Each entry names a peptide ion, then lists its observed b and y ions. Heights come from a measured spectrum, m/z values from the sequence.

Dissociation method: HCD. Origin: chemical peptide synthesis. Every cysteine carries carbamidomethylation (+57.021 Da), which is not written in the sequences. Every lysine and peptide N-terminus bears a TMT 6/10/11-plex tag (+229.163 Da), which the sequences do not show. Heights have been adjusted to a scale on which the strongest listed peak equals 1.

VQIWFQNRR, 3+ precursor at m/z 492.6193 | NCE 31
[166.114, 0.02] "y2++"
[175.119, 0.57] "y1"
[223.135, 0.02] "y3++"
[287.164, 0.04] "y4++"
[329.239, 0.16] "b1"
[331.220, 0.02] "y2"
[360.699, 0.08] "y5++"
[445.263, 0.03] "y3"
[453.738, 0.07] "y6++"
[457.297, 0.84] "b2"
[510.280, 0.05] "y7++"
[570.381, 1.00] "b3"
[573.322, 0.08] "y4"
[574.310, 0.17] "y8++"
[651.369, 0.21] "b8++"
[720.390, 0.11] "y5"
[756.461, 0.33] "b4"
[903.529, 0.06] "b5"
[906.469, 0.04] "y6"
[1031.588, 0.03] "b6"
[1145.630, 0.02] "b7"
[1147.612, 0.03] "y8"

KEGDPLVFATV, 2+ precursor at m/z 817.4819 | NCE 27
[219.134, 0.09] "y2"
[290.171, 0.02] "y3"
[437.239, 0.04] "y4"
[536.308, 0.02] "y5"
[549.832, 0.16] "b6++"
[587.428, 0.01] "b1"
[599.366, 0.65] "b7++"
[672.900, 0.66] "b8++"
[708.419, 1.00] "b9++"
[716.471, 0.01] "b2"
[746.445, 0.10] "y7"
[758.942, 0.55] "b10++"
[888.519, 0.19] "b4"
[1098.656, 0.04] "b6"
[1197.724, 0.10] "b7"
[1344.793, 0.02] "b8"
[1415.830, 0.02] "b9"

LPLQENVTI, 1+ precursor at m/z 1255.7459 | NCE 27
[343.254, 0.67] "b1"
[440.307, 0.04] "b2"
[553.391, 0.28] "b3"
[681.450, 0.27] "b4"
[703.362, 0.05] "y6"
[810.492, 0.51] "b5"
[913.499, 0.96] "y8"
[924.535, 0.48] "b6"
[1023.604, 1.00] "b7"
[1124.651, 0.47] "b8"

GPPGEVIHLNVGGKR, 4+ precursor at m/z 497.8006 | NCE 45
[175.119, 0.14] "y1"
[178.130, 0.09] "y2+++"
[287.192, 0.78] "b1"
[323.714, 0.02] "y4++"
[370.563, 0.08] "y8+++"
[373.248, 0.04] "y5++"
[384.244, 0.27] "b2"
[430.269, 0.18] "y6++"
[486.811, 0.41] "y7++"
[508.790, 0.02] "b8++"
[538.319, 0.50] "b4"
[555.341, 0.30] "y8++"
[565.332, 0.01] "b9++"
[589.398, 0.03] "y3"
[611.883, 0.07] "y9++"
[646.420, 0.07] "y4"
[661.417, 0.01] "y10++"
[667.361, 1.00] "b5"
[745.488, 0.04] "y5"
[754.449, 0.01] "y12++"
[766.430, 0.22] "b6"
[851.502, 0.03] "y14++"
[859.531, 0.13] "y6"
[879.514, 0.06] "b7"
[972.615, 0.11] "y7"
[1109.674, 0.03] "y8"

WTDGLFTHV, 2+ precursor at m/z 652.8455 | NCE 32
[255.145, 1.00] "y2"
[356.193, 0.28] "y3"
[416.250, 0.10] "b1"
[503.261, 0.09] "y4"
[517.297, 0.05] "b2"
[594.306, 0.33] "b8++"
[632.324, 0.39] "b3"
[673.367, 0.14] "y6"
[689.346, 0.22] "b4"
[802.430, 0.68] "b5"
[889.441, 0.04] "y8"
[949.498, 0.65] "b6"
[1050.546, 0.76] "b7"

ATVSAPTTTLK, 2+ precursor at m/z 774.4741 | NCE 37
[301.207, 0.55] "b1"
[376.276, 0.76] "y1"
[402.255, 0.76] "b2"
[445.281, 0.02] "y6++"
[489.360, 0.32] "y2"
[501.323, 0.55] "b3"
[588.355, 0.98] "b4"
[590.407, 0.27] "y3"
[659.393, 0.73] "b5"
[691.455, 0.22] "y4"
[756.445, 0.05] "b6"
[792.503, 0.09] "y5"
[857.493, 0.09] "b7"
[889.556, 1.00] "y6"
[958.541, 0.08] "b8"
[960.593, 0.22] "y7"
[1047.625, 0.32] "y8"
[1059.588, 0.08] "b9"
[1146.693, 0.10] "y9"
[1172.672, 0.05] "b10"
[1247.741, 0.13] "y10"

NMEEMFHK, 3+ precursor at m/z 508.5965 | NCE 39
[257.171, 0.82] "y2++"
[330.705, 0.12] "y3++"
[344.213, 0.19] "b1"
[376.276, 1.00] "y1"
[396.225, 0.03] "y4++"
[460.747, 0.01] "y5++"
[475.254, 0.22] "b2"
[513.335, 0.66] "y2"
[604.296, 0.37] "b3"
[660.403, 0.18] "y3"
[733.339, 0.76] "b4"
[791.444, 0.04] "y4"
[864.379, 0.27] "b5"
[1011.448, 0.07] "b6"

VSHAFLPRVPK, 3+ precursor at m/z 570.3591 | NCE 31
[237.168, 0.05] "y2++"
[277.168, 0.49] "b3++"
[312.687, 0.67] "b4++"
[329.239, 0.25] "b1"
[364.753, 0.02] "y4++"
[376.276, 0.41] "y1"
[386.221, 0.34] "b5++"
[413.279, 0.10] "y5++"
[416.271, 0.16] "b2"
[442.763, 0.06] "b6++"
[469.821, 0.04] "y6++"
[473.328, 1.00] "y2"
[491.290, 0.02] "b7++"
[553.330, 0.20] "b3"
[569.340, 0.24] "b8++"
[572.397, 0.17] "y3"
[578.874, 0.12] "y8++"